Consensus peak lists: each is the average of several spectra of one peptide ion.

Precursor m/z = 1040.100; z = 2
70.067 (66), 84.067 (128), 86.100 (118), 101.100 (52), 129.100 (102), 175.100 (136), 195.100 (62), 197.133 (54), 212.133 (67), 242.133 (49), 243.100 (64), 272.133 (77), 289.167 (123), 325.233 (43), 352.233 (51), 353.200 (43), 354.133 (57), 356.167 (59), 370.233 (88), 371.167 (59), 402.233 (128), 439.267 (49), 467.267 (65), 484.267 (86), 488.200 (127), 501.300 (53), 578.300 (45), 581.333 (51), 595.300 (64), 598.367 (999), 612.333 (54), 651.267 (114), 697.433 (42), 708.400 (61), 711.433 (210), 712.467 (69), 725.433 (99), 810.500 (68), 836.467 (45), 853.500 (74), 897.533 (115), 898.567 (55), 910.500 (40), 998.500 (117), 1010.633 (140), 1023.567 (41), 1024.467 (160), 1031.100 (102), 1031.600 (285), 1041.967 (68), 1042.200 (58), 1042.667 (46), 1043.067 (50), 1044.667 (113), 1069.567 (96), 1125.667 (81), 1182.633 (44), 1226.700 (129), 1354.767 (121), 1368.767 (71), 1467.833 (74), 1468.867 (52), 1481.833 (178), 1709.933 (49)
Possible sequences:
1) KIQNQLQTDLSVIPVINR (0.99)
Modified residues: none; Elemental formula: C91H159N27O28; Bonds covered: 14 of 17; From protein: Aminopeptidase N (Anpep, P15684); Organism: Rattus norvegicus
Ions assigned: {"289.17": "y2 +NR", "402.23": "y3 +I", "501.30": "y4 +V", "598.37": "y5 +P", "711.43": "y6 +I", "810.50": "y7 +V", "897.53": "y8 +S", "1010.63": "y9 +L", "1125.67": "y10 +D", "1226.70": "y11 +T", "1354.77": "y12 +Q", "1467.83": "y13 +L", "1709.93": "y15 +NQ", "370.23": "b3 +KIQ", "484.27": "b4 +N", "612.33": "b5 +Q", "725.43": "b6 +L", "853.50": "b7 +Q", "1069.57": "b9 +TD", "1182.63": "b10 +L", "1368.77": "b12 +SV", "1481.83": "b13 +I", "272.13": "y2-NH3", "581.33": "y5-NH3", "910.50": "y16-H2O++", "352.23": "b3-H2O", "467.27": "b4-NH3", "595.30": "b5-NH3", "708.40": "b6-NH3", "836.47": "b7-NH3", "697.43": "a6", "1031.10": "precursor-H2O++", "1031.60": "precursor-NH3++", "371.17": "QNQ internal", "70.07": "imm. P"}

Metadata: Sample species: Rattus norvegicus. Fragmented by CID.